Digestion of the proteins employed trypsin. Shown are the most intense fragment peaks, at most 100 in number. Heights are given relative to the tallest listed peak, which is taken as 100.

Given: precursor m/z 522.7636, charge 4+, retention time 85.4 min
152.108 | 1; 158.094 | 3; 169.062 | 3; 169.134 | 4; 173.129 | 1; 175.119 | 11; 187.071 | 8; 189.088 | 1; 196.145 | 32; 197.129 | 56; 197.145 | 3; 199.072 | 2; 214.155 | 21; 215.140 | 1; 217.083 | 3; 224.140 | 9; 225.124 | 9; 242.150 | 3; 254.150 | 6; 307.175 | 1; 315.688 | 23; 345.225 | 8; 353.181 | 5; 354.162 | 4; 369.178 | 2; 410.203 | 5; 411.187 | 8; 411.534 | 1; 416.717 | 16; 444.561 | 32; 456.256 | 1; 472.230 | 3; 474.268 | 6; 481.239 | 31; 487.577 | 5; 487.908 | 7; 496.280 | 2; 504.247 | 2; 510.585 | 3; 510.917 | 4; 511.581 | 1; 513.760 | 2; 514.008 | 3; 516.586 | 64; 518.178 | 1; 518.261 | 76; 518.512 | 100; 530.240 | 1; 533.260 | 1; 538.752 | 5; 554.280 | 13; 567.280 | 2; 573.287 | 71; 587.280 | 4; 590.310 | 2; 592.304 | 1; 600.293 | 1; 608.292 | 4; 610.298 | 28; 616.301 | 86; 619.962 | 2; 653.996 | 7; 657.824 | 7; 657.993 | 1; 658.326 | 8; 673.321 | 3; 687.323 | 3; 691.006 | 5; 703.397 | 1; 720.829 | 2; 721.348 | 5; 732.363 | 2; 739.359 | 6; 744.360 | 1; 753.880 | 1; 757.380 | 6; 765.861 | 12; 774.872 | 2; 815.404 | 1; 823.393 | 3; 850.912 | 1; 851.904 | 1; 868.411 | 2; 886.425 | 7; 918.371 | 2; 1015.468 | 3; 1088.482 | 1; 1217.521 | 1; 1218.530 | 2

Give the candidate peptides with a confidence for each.
QIEGISEVRDESDREGIR [99%]

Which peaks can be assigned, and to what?
p-NH3++++ (518.512), y16+++ (616.301), p-H2O++++ (518.261), y15+++ (573.287), y13+++ (516.586), y11+++ (444.561), y8++ (481.239), y5++ (315.688), a2+ (214.155), y7++ (416.717), y14+++ (554.280), y13-NH3++ (765.861), y1+ (175.119), b2-NH3+ (225.124), b2-H2O+ (224.140), y3+ (345.225), b4-NH3+ (411.187), int EG (187.071), y11-NH3++ 13C (658.326), y11-NH3++ (657.824), y12+++ 13C (487.908), y17+++ (653.996), y4+ (474.268), b7-H2O+ (739.359), b7+ (757.380), b3-H2O+ (353.181), y9++ (538.752), y12+++ (487.577), b4-H2O+ (410.203), y10-NH3++ (608.292), b3-NH3+ (354.162), y8-H2O++ (472.230), int EG-H2O (169.062), int SE (217.083), y1-NH3+ (158.094), b2+ (242.150), b13-H2O++ (720.829), int SE-H2O (199.072), y15-NH3++ (850.912), int SE-CO (189.088), y4-H2O+ (456.256), y5-NH3++ (307.175), y7-NH3+ (815.404), y10+++ (411.534), y9-NH3++ (530.240)